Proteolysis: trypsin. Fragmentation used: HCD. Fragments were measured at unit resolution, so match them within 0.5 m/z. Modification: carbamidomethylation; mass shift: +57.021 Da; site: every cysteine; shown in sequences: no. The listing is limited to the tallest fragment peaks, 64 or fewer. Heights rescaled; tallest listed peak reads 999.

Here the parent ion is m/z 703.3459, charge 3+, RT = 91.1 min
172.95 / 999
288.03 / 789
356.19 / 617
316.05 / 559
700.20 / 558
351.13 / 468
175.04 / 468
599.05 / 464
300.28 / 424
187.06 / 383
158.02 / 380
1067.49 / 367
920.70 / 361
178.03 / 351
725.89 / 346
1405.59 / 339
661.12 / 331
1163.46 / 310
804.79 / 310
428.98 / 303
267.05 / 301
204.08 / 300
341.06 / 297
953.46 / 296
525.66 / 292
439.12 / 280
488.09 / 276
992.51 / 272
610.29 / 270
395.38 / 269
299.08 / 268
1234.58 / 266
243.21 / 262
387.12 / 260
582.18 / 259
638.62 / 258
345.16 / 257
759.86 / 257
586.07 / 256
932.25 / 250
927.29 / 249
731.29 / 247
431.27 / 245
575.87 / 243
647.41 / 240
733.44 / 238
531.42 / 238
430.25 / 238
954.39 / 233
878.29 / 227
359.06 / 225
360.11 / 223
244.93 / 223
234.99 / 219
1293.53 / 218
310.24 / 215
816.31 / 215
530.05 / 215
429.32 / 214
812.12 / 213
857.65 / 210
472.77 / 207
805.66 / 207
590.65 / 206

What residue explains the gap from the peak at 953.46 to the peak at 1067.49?
A difference of 114.03 is observed; it matches asparagine (N), residue mass 114.04.

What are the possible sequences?
(carb)-EDVIWELLNHAQEHFGK
P(correct): 90%
Other candidates: none close

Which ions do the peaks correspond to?
m/z 204.08: y2
m/z 351.13: y3
m/z 488.09: y4
m/z 816.31: y7
m/z 953.46: y8
m/z 1067.49: y9
m/z 590.65: y10++
m/z 1293.53: y11
m/z 647.41: y11++
m/z 804.79: y13++
m/z 172.95: b1
m/z 288.03: b2
m/z 387.12: b3
m/z 187.06: y2-NH3
m/z 359.06: a3

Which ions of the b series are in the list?
b1, b2 and b3.

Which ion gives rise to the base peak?
The annotation at m/z 172.95 is b1, which stands for the first residue (E), charge 1+.

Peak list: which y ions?
y2, y3, y4, y7, y8, y9, y10, y11 and y13.

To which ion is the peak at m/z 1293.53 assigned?
mz=1293.53; ion=y11; description=the last 11 residues (LLNHAQEHFGK), charge 1+